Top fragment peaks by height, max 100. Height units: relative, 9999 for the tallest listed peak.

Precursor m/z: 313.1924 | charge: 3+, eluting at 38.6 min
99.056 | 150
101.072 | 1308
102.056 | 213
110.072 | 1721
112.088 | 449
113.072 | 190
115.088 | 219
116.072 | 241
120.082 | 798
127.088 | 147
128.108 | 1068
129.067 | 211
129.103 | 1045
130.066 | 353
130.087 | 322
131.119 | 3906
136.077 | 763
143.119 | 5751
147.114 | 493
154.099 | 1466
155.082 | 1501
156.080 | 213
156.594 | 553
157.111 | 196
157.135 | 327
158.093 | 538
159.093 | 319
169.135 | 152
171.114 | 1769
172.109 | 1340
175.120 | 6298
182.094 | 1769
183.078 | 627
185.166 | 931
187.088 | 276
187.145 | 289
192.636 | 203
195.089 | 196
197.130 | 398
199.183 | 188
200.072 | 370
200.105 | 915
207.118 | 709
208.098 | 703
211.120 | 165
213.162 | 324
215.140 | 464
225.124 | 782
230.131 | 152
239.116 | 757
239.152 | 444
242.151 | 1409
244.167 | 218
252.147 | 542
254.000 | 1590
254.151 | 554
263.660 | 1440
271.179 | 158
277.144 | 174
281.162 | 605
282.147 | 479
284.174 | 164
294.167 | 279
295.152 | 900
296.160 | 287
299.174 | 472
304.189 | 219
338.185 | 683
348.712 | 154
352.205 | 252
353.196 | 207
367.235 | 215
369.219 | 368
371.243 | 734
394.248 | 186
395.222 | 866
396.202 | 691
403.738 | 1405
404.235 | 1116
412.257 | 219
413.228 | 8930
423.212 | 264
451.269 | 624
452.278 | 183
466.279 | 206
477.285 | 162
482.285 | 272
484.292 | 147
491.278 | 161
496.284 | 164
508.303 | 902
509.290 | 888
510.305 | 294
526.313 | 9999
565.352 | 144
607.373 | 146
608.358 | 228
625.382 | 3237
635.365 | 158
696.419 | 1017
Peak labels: 175.120 y1, 156.594 y2^2, 413.228 y3, 207.118 y3^2, 526.313 y4, 263.660 y4^2, 625.382 y5, 696.419 y6, 348.712 y6^2, 242.151 b2, 412.257 b4, 157.111 y1-18, 158.093 y1-17, 294.167 y2-18, 295.152 y2-17, 395.222 y3-18, 396.202 y3-17, 508.303 y4-18, 509.290 y4-17, 607.373 y5-18, 608.358 y5-17, 304.189 y5-18^2, 403.738 y7-18^2, 225.124 b2-17, 296.160 b3-17, 394.248 b4-18, 143.119 int AV-28, 171.114 int AV, 172.109 int QA-28, 185.166 int VL-28, 187.145 int LT-28, 197.130 int LT-18, 200.105 int QA, 211.120 int TH-28, 213.162 int VL, 215.140 int LT, 239.116 int TH, 299.174 int QAV, 451.269 int VLTH, 101.072 Imm-Q, 110.072 Imm-H, 112.088 Imm-R-17
Best hit: LQAVLTHR
P(correct): 99%
Competing matches: n/a
Bond coverage: 6 of 7 | Precursor neutral mass: 936.555 Da | Residues the ladder does not order: L1-Q2

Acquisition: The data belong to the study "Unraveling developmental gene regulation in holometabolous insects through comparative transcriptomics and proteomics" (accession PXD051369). The analysed material came from Bombyx mori. The proteins had been digested by trypsin. Spectra from Orbitrap Exploris 480, fragmentation method HCD.